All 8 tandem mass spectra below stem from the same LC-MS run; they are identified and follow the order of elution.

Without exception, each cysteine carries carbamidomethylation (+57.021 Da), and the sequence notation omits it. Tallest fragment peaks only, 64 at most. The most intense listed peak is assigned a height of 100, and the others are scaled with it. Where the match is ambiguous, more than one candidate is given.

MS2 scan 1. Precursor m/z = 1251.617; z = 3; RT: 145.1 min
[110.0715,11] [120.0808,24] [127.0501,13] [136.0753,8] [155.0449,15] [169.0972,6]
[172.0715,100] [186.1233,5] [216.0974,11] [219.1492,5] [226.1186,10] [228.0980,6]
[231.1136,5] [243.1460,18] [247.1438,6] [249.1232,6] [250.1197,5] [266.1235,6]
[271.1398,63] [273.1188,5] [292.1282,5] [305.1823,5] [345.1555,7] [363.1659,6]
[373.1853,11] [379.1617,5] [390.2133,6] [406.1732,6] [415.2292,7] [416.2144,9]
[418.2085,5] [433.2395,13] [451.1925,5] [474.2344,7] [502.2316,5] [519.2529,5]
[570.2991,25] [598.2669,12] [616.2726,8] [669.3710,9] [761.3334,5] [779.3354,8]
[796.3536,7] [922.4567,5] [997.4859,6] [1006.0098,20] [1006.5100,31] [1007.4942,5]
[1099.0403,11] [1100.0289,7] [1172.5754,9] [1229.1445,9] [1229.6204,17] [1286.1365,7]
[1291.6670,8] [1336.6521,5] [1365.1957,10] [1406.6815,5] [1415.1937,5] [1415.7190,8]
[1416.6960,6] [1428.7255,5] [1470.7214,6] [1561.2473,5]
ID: GNVFTNYQTGTILFGEPATNAQHSFFQLVHQGTK
Probability: 90%
Not ruled out: none
Modifications: none
Chemical formula: C170H250N46O51
Bonds covered: 14 of 33
Fragment matches: [(110.0715, "imm. H"), (120.0808, "imm. F"), (136.0753, "imm. Y"), (155.0449, "b2-NH3"), (169.0972, "int(PA)"), (172.0715, "b2"), (216.0974, "int(TN)"), (219.1492, "int(VF-CO)"), (231.1136, "int(FT-H2O)"), (243.1460, "a3"), (247.1438, "int(VF)"), (249.1232, "int(FT)"), (266.1235, "int(QH)"), (271.1398, "b3"), (292.1282, "int(YQ)"), (305.1823, "y3"), (345.1555, "int(FTN-H2O)"), (363.1659, "int(FTN)"), (379.1617, "int(TNY)"), (390.2133, "a4"), (406.1732, "int(NYQ)"), (415.2292, "y4-H2O"), (416.2144, "y4-NH3"), (418.2085, "b4"), (433.2395, "y4"), (502.2316, "b5-NH3"), (519.2529, "b5"), (570.2991, "y5"), (616.2726, "b6-NH3"), (669.3710, "y6"), (779.3354, "b7-NH3"), (796.3536, "b7"), (997.4859, "y18-NH3^2+"), (1006.0098, "y18^2+"), (1006.5100, "y18^2+ M+1"), (1099.0403, "y20^2+"), (1172.5754, "y21^2+"), (1291.6670, "y11"), (1428.7255, "y12"), (1470.7214, "y27-NH3^2+")]

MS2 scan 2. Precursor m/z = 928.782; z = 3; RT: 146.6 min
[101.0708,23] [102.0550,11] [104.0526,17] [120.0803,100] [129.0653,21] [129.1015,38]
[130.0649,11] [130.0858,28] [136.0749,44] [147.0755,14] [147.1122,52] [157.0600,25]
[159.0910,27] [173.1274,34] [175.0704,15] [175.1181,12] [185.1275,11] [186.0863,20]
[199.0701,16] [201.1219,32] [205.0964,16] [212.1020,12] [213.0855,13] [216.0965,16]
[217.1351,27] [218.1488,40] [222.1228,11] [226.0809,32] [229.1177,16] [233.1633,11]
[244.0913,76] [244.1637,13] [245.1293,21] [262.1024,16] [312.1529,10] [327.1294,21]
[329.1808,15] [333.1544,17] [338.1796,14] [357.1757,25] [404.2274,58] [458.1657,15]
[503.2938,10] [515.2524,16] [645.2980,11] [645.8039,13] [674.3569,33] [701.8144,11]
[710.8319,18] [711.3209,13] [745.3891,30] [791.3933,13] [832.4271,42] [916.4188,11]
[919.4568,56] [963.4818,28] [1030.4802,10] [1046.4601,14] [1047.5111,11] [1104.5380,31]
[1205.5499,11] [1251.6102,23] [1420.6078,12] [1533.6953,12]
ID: SSSIGDLFRPDNMIFGQSSAGNVWAK
Probability: 99%
Not ruled out: none
Modifications: none
Chemical formula: C122H186N34O39S
Bonds covered: 16 of 25
Fragment matches: [(101.0708, "imm. Q"), (104.0526, "imm. M"), (120.0803, "imm. F"), (129.0653, "int(AG)"), (129.1015, "y1-H2O"), (130.0858, "y1-NH3"), (147.0755, "a2"), (147.1122, "y1"), (157.0600, "b2-H2O"), (159.0910, "imm. W"), (175.0704, "b2"), (186.0863, "int(GQ)"), (201.1219, "y2-NH3"), (205.0964, "int(FG)"), (213.0855, "int(PD)"), (216.0965, "int(QS)"), (217.1351, "int(MI-CO)"), (218.1488, "y2"), (229.1177, "int(DL)"), (244.0913, "b3-H2O"), (245.1293, "int(MI)"), (262.1024, "b3"), (327.1294, "int(PDN)"), (333.1544, "int(FGQ)"), (357.1757, "b4-H2O"), (404.2274, "y3"), (458.1657, "int(PDNM)"), (503.2938, "y4"), (515.2524, "y10-H2O^2+"), (645.2980, "b12^2+"), (645.8039, "b12^2+ M+1"), (674.3569, "y6"), (701.8144, "b13-H2O^2+"), (710.8319, "b13^2+"), (745.3891, "y7"), (832.4271, "y8"), (919.4568, "y9"), (963.4818, "b9"), (1030.4802, "y10-NH3"), (1047.5111, "y10"), (1104.5380, "y11"), (1251.6102, "y12")]

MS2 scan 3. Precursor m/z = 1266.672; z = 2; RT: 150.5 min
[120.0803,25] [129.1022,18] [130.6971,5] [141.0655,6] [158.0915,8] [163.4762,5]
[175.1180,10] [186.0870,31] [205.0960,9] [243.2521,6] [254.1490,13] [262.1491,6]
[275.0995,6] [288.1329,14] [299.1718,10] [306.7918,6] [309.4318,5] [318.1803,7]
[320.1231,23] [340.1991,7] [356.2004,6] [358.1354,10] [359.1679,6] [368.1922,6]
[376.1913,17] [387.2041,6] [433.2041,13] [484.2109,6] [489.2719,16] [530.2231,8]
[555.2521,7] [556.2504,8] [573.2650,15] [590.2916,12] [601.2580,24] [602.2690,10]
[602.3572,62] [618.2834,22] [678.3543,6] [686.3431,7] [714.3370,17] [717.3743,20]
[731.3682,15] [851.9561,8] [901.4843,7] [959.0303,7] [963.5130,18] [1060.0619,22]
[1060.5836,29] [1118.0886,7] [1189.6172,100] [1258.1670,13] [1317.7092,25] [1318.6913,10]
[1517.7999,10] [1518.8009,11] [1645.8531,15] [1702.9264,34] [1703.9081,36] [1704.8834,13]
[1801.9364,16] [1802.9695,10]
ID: ANIDGFLVGGASLKPEFVDIINSR
Probability: 99%
Not ruled out: none
Modifications: none
Chemical formula: C114H182N30O35
Bonds covered: 16 of 23
Fragment matches: [(120.0803, "imm. F"), (158.0915, "a2"), (175.1180, "y1"), (186.0870, "b2"), (205.0960, "int(GF)"), (262.1491, "y2"), (299.1718, "b3"), (318.1803, "int(GFL)"), (320.1231, "int(DGF)"), (359.1679, "y3-NH3"), (376.1913, "y3"), (433.2041, "int(IDGF)"), (489.2719, "y4"), (590.2916, "a6"), (601.2580, "b6-NH3"), (602.3572, "y5"), (618.2834, "b6"), (714.3370, "b7-NH3"), (717.3743, "y6"), (731.3682, "b7"), (851.9561, "y16^2+"), (901.4843, "y17^2+"), (963.5130, "y8"), (1060.0619, "y20^2+"), (1189.6172, "y10"), (1258.1670, "precursor-NH3^2+"), (1317.7092, "y11"), (1517.7999, "y13"), (1518.8009, "y13 M+1"), (1702.9264, "y16")]

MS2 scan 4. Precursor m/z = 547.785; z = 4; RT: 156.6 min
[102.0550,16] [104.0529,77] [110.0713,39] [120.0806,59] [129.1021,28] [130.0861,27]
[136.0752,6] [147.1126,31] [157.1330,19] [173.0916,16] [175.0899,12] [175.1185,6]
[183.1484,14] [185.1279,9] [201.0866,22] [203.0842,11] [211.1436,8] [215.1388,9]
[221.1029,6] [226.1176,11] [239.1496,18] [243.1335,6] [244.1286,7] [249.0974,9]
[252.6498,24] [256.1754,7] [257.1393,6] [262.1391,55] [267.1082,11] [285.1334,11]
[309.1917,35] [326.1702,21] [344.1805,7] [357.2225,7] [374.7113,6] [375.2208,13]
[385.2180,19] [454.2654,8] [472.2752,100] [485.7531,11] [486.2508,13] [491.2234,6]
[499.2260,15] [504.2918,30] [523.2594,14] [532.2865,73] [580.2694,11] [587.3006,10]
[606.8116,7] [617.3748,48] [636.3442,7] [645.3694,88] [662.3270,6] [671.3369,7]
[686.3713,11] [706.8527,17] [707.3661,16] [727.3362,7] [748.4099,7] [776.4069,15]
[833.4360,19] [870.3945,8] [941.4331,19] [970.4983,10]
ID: VREFLMAEIEHFVDPLDK
Probability: 99%
Not ruled out: none
Modifications: none
Chemical formula: C100H154N24O29S
Bonds covered: 15 of 17
Fragment matches: [(102.0550, "imm. E"), (104.0529, "imm. M"), (110.0713, "imm. H"), (120.0806, "b2-NH3^2+"), (129.1021, "y1-H2O"), (130.0861, "y1-NH3"), (147.1126, "y1"), (173.0916, "int(AE-CO)"), (175.0899, "int(MA-CO)"), (183.1484, "int(PL-CO)"), (201.0866, "int(AE)"), (203.0842, "int(MA)"), (211.1436, "int(PL)"), (215.1388, "int(EI-CO)"), (239.1496, "b2-NH3"), (243.1335, "int(EI)"), (244.1286, "y2-H2O"), (249.0974, "int(EH-H2O)"), (256.1754, "b2"), (257.1393, "int(HF-CO)"), (262.1391, "y2"), (267.1082, "int(EH)"), (285.1334, "int(HF)"), (326.1702, "int(DPL)"), (357.2225, "a3"), (375.2208, "y3"), (385.2180, "b3"), (454.2654, "y4-H2O"), (472.2752, "y4"), (485.7531, "y8^2+"), (486.2508, "y8^2+ M+1"), (499.2260, "int(HFVD)"), (504.2918, "a4"), (532.2865, "b4"), (587.3006, "y5"), (606.8116, "y10^2+"), (617.3748, "a5"), (645.3694, "b5"), (662.3270, "y11-H2O^2+"), (671.3369, "y11^2+"), (686.3713, "y6"), (706.8527, "y12^2+"), (748.4099, "a6"), (776.4069, "b6"), (833.4360, "y7"), (970.4983, "y8")]

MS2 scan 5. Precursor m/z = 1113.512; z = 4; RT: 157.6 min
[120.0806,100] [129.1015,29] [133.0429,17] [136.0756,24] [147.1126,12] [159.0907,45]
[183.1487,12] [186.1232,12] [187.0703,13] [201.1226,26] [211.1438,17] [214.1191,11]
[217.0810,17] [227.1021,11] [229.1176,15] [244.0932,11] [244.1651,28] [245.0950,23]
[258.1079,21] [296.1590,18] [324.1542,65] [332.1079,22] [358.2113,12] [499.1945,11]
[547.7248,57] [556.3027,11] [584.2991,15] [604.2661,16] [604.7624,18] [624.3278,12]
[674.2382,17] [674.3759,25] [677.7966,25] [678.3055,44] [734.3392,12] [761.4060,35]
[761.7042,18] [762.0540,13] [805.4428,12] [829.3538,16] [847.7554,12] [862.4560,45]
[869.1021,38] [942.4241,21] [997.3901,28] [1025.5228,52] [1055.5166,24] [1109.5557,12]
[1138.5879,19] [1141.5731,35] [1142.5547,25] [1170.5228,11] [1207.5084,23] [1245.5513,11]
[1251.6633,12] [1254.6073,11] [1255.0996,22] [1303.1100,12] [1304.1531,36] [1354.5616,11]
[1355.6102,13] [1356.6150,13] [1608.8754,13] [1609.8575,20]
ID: DIWYHNLIDNASEDCPPEPM(ox)NAEDPLFLLYTSGSTGKPK
Probability: 90%
Not ruled out: none
Modifications: oxidation on M20
Chemical formula: C197H292N48O66S2
Bonds covered: 18 of 38
Fragment matches: [(120.0806, "imm. F"), (129.1015, "y1-H2O"), (133.0429, "imm. C(cam)"), (136.0756, "imm. Y"), (147.1126, "y1"), (159.0907, "imm. W"), (183.1487, "int(PL-CO)"), (186.1232, "int(GK)"), (201.1226, "a2"), (211.1438, "int(PL)"), (217.0810, "int(SE)"), (227.1021, "int(PE)"), (229.1176, "b2"), (244.1651, "y2"), (245.0950, "int(PM(ox))"), (324.1542, "int(PPE)"), (332.1079, "int(SED)"), (358.2113, "int(PLF)"), (674.2382, "int(PM(ox)NAED)"), (674.3759, "y7"), (678.3055, "b11^2+"), (761.4060, "y8"), (829.3538, "b6"), (862.4560, "y9"), (869.1021, "y24^3+"), (942.4241, "b7"), (1025.5228, "y10"), (1055.5166, "b8"), (1109.5557, "y21-CH4SO^2+"), (1138.5879, "y11"), (1141.5731, "y21^2+"), (1170.5228, "y32^3+"), (1207.5084, "b20^2+"), (1251.6633, "y12"), (1254.6073, "y23^2+"), (1255.0996, "y23^2+ M+1"), (1303.1100, "y24^2+"), (1355.6102, "b11"), (1356.6150, "b11 M+1"), (1608.8754, "y15")]

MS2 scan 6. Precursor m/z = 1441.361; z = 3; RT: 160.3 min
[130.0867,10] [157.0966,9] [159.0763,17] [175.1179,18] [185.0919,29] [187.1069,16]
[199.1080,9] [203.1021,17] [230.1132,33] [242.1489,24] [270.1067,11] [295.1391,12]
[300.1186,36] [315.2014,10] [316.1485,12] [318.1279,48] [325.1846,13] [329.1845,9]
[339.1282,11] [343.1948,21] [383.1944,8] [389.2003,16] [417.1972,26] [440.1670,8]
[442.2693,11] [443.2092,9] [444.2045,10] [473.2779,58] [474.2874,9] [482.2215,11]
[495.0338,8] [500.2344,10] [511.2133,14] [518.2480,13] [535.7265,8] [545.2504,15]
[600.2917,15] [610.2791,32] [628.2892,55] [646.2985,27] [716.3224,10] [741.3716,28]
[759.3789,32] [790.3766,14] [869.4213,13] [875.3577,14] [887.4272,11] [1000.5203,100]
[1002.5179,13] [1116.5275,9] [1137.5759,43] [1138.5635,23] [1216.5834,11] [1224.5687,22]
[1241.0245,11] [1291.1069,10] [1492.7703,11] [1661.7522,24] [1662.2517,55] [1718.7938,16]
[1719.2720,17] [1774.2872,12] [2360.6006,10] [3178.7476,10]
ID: TTDVTGAIQLPEGTEMVMPGDNVEMNVELIHPIAMDQGLR
Probability: 90%
Not ruled out: none
Modifications: none
Chemical formula: C183H301N49O63S4
Bonds covered: 13 of 39
Fragment matches: [(159.0763, "int(TG)"), (175.1179, "y1"), (185.0919, "b2-H2O"), (203.1021, "b2"), (230.1132, "int(TGA)"), (242.1489, "int(IQ)"), (270.1067, "int(PGD)"), (300.1186, "b3-H2O"), (316.1485, "int(TDV)"), (318.1279, "b3"), (343.1948, "int(TGAI)"), (389.2003, "a4"), (417.1972, "b4"), (473.2779, "y4"), (500.2344, "b5-H2O"), (518.2480, "b5"), (628.2892, "b7-H2O"), (646.2985, "b7"), (741.3716, "b8-H2O"), (759.3789, "b8"), (790.3766, "y7"), (869.4213, "b9-H2O"), (887.4272, "b9"), (1000.5203, "b10"), (1137.5759, "y10"), (1138.5635, "y20-H2O^2+"), (1492.7703, "y13"), (1661.7522, "y30^2+"), (1662.2517, "y30^2+ M+1")]

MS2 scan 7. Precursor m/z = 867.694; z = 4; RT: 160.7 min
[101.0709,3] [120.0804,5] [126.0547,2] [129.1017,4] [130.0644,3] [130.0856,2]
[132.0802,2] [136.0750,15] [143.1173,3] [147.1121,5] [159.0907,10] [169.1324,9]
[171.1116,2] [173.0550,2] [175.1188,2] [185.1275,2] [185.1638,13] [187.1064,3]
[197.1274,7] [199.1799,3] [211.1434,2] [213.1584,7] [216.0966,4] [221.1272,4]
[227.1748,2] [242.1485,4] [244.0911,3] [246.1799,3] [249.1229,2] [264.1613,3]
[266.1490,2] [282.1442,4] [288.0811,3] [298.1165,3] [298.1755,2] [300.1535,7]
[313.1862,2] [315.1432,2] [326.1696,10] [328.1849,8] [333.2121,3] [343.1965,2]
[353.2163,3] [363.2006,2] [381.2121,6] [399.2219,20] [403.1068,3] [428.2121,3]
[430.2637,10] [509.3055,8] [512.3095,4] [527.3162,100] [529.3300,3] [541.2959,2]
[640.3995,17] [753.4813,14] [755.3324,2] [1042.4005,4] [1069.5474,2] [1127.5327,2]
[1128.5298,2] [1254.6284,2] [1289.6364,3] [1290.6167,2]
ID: VIDALQLSDNYGIATPVEWQDGDDVIIPPSVK
Probability: 90%
Not ruled out: none
Modifications: none
Chemical formula: C156H243N37O52
Bonds covered: 13 of 31
Fragment matches: [(101.0709, "imm. Q"), (129.1017, "y1-H2O"), (130.0856, "y1-NH3"), (136.0750, "imm. Y"), (143.1173, "int(GI-CO)"), (147.1121, "y1"), (159.0907, "imm. W"), (169.1324, "int(PV-CO)"), (171.1116, "int(GI)"), (173.0550, "int(DG)"), (185.1275, "int(AL)"), (185.1638, "a2"), (187.1064, "int(SV)"), (197.1274, "int(PV)"), (199.1799, "int(II-CO)"), (211.1434, "int(IP)"), (213.1584, "b2"), (216.0966, "int(QD-CO)"), (227.1748, "int(II)"), (242.1485, "int(LQ)"), (244.0911, "int(QD)"), (246.1799, "y2"), (264.1613, "y5^2+"), (282.1442, "int(PPS)"), (288.0811, "int(DGD)"), (298.1755, "int(TPV)"), (300.1535, "int(IDA)"), (313.1862, "int(ALQ)"), (315.1432, "int(WQ)"), (326.1696, "int(PVE)"), (328.1849, "b3"), (333.2121, "y3"), (343.1965, "int(GIAT)"), (381.2121, "b4-H2O"), (399.2219, "b4"), (403.1068, "int(DGDD)"), (428.2121, "int(DALQ)"), (430.2637, "y4"), (509.3055, "y5-H2O"), (512.3095, "b5"), (527.3162, "y5"), (640.3995, "y6"), (753.4813, "y7"), (755.3324, "int(PVEWQD)"), (1069.5474, "b10"), (1289.6364, "b12")]

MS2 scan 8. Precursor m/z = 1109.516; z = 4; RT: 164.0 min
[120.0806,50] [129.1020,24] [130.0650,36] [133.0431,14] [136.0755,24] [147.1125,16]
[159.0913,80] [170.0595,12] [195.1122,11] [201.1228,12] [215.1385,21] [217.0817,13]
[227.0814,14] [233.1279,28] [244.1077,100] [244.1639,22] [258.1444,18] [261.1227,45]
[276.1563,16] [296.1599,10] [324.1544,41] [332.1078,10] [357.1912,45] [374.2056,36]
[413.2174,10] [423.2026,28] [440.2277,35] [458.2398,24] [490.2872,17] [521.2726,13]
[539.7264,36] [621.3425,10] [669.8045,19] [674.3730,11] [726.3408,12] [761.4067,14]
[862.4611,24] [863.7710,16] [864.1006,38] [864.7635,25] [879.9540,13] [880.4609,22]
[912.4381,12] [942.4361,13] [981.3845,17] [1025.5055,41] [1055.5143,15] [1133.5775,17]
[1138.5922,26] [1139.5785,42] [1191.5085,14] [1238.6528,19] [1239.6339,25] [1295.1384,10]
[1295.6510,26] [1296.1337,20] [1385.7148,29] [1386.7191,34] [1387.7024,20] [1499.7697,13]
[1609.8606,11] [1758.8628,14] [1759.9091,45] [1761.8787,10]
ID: DIWYHNLIDNASEDCPPEPMNAEDPLFLLYTSGSTGKPK
Probability: 90%
Not ruled out: none
Modifications: only the fixed ones
Chemical formula: C197H292N48O65S2
Bonds covered: 11 of 38
Fragment matches: [(120.0806, "imm. F"), (129.1020, "y1-H2O"), (133.0431, "imm. C(cam)"), (136.0755, "imm. Y"), (147.1125, "y1"), (159.0913, "imm. W"), (201.1228, "a2"), (244.1639, "y2"), (324.1544, "int(PPE)"), (332.1078, "int(SED)"), (669.8045, "b11-NH3^2+"), (674.3730, "y7"), (761.4067, "y8"), (862.4611, "y9"), (863.7710, "y24^3+"), (864.1006, "y24^3+ M+1"), (942.4361, "b7"), (1025.5055, "y10"), (1055.5143, "b8"), (1133.5775, "y21^2+"), (1138.5922, "y11"), (1295.1384, "y24^2+"), (1295.6510, "y24^2+ M+1")]

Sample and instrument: The digest was prepared with trypsin. Instrument = Q Exactive; fragmentation = HCD.